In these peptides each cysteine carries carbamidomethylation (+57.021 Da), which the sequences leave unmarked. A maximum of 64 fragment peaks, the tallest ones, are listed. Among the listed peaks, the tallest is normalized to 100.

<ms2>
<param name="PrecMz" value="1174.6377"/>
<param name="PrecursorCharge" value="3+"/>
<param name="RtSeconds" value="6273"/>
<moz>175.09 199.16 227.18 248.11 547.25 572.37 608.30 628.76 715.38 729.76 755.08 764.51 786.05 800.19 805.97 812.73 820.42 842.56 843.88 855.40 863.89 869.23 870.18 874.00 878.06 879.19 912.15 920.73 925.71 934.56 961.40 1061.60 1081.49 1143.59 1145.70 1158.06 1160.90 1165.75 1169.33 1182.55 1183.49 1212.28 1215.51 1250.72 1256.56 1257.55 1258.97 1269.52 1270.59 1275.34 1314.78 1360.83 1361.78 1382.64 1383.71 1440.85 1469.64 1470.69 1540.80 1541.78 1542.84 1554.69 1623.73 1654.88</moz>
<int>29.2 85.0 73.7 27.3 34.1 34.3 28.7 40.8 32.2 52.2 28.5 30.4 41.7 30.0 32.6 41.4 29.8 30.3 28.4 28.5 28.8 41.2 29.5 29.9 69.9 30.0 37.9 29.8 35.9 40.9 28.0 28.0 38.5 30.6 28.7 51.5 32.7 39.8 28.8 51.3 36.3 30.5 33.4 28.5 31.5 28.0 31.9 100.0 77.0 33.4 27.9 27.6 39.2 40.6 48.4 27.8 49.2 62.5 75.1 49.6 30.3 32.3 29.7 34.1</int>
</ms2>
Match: IIAPPERKYSVWIGGSILASLSTFQQMWITK at M+1
Match probability: 40%
Alternative assignments: IIAPPERKYSVWIGGSILASLSTFQQ[Deamidated]MWITK (prob. 20%); IIAPPER[Deamidated]KYSVWIGGSILASLSTFQQMWITK (prob. 15%); IIAPPERKYSVWIGGSILASLSTFQ[Deamidated]QMWITK (prob. 10%)
From protein: Actin, alpha skeletal muscle (ACTA1, P68133); Position in protein: 331-361
Fragment ions (best match): y2 248.11 | y4 547.25 | y8 1081.49 | y9 1182.55 | y10 1269.52 | y11 1382.64 | y12 1469.64 | y13 1540.80 | b2 227.18 | b12 1440.85 | b14++ 805.97 | b16++ 878.06 | a2 199.16 | y7 or b17++ 934.56 | y9 isotope 1183.49 | y10 isotope 1270.59 | y13 isotope 1541.78

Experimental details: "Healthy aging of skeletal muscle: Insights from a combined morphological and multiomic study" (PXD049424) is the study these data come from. The sample originates from Homo sapiens. Recorded for this sample: material: skeletal muscle biopsy; clinical group: healthy (no neuromuscular disorder); extract: whole tissue protein lysate, tryptic digest. For digestion, trypsin was used. Instrument: Orbitrap Fusion Lumos (fragmentation by HCD). Fragment m/z values are accurate only to about 0.5.